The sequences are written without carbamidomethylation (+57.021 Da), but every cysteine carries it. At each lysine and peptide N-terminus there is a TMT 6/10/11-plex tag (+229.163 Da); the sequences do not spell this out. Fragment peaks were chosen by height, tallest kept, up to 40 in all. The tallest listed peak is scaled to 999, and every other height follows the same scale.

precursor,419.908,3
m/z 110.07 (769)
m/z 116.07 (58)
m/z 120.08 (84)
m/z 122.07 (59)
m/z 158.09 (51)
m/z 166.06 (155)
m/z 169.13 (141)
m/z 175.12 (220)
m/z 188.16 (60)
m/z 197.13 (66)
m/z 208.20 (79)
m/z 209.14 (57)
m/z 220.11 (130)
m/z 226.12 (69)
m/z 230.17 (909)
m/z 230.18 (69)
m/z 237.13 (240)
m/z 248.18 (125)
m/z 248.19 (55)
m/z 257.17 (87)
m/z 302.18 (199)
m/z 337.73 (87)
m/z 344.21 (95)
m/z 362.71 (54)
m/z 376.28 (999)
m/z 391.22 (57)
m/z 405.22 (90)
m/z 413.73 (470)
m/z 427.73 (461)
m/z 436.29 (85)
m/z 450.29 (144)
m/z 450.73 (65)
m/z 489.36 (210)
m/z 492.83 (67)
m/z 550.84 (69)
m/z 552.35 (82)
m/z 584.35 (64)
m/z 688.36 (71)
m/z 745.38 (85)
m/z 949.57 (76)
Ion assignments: 376.28 y1+ +K, 257.17 y2++ +H, 344.21 b1+ +N, 688.36 b5+, 745.38 b6+ +G, 552.35 y3-H2O+, 110.07 imm. H, 120.08 imm. F, 230.17 whole tag
Possible peptides:
* NFS[-18.0106]AGGHK, good
Calculated monoisotopic mass: 1256.7031 Da
Explained intensity: 45%
Bonds covered: 4 of 7
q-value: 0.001
Neutral mass: 1256.702 Da
Order taken from the database: F2-G5

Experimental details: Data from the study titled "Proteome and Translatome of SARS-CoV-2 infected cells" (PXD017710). Organism(s): Homo sapiens. Recorded for this sample: run type: fraction series; material: cells; fraction: 8. Proteins were subjected to digestion with trypsin. Instrument: Q Exactive HF (fragmentation by HCD).